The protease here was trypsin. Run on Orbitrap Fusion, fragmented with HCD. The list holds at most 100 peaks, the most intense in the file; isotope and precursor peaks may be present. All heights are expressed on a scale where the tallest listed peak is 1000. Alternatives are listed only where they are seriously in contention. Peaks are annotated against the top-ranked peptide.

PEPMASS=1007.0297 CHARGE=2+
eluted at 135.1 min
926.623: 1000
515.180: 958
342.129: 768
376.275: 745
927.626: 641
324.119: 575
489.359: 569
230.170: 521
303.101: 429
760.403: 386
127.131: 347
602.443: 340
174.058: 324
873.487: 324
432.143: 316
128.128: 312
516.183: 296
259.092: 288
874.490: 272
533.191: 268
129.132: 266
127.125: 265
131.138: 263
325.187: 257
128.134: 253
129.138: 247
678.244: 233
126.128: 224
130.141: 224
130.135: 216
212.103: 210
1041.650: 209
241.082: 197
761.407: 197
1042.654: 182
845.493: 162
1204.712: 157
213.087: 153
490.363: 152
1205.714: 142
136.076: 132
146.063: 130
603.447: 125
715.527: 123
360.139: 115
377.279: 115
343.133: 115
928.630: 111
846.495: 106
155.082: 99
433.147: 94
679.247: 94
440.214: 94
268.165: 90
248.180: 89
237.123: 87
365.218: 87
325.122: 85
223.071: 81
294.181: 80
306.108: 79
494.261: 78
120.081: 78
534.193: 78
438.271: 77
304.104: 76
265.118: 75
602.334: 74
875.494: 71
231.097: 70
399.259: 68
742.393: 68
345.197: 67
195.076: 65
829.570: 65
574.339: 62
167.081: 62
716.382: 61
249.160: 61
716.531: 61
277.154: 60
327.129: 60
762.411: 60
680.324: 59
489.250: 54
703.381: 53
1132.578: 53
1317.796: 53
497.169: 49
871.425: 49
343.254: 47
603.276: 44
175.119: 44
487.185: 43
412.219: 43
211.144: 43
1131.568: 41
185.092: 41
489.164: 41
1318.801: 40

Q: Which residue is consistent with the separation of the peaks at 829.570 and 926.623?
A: They sit 97.053 apart, and that matches proline (P) (residue mass 97.053).

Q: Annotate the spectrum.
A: reporter ion at 126.13 | reporter ion at 127.13 | reporter ion at 127.13 | reporter ion at 128.13 | reporter ion at 128.13 | reporter ion at 129.13 | reporter ion at 129.14 | reporter ion at 130.14 | reporter ion at 130.14 | reporter ion at 131.14 | Imm-Y at 136.08 | a1 at 146.06 | b1 at 174.06 | internal DP-CO at 185.09 | internal PN at 212.10 | internal DP at 213.09 | whole tag at 230.17 | internal ET at 231.10 | internal TY-CO at 237.12 | internal EE-H2O at 241.08 | internal YL-CO at 249.16 | internal EE at 259.09 | internal TY at 265.12 | internal YL at 277.15 | b2 at 303.10 | b2+i at 304.10 | internal PNL at 325.19 | internal DPN at 327.13 | internal EET-H2O at 342.13 | internal EET-H2O+i at 343.13 | internal EET at 360.14 | y1 at 376.28 | y1+i at 377.28 | b3 at 432.14 | b3+i at 433.15 | internal PNLL at 438.27 | internal DPNL at 440.21 | y2 at 489.36 | y2+i at 490.36 | b4-H2O at 515.18 | b4-H2O+i at 516.18 | b4 at 533.19 | b4+i at 534.19 | y3 at 602.44 | y3+i at 603.45 | b5-H2O at 678.24 | b5-H2O+i at 679.25 | y4 at 715.53 | y4+i at 716.53 | y5 at 829.57 | y6 at 926.62 | y6+i at 927.63 | y6+2i at 928.63 | y7 at 1041.65 | y7+i at 1042.65 | y8 at 1204.71 | y8+i at 1205.71 | y9 at 1317.80 | y9+i at 1318.80

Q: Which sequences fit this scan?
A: {"(ac)-MEETYLYDPNLLLK(tmt)": "99%"}

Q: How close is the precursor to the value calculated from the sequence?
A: The calculated m/z comes out at 1007.0262, for an error of +3.4 ppm.

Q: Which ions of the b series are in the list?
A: b1, b2, b3 and b4.

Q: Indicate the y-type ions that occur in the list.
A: y1, y2, y3, y4, y5, y6, y7, y8 and y9.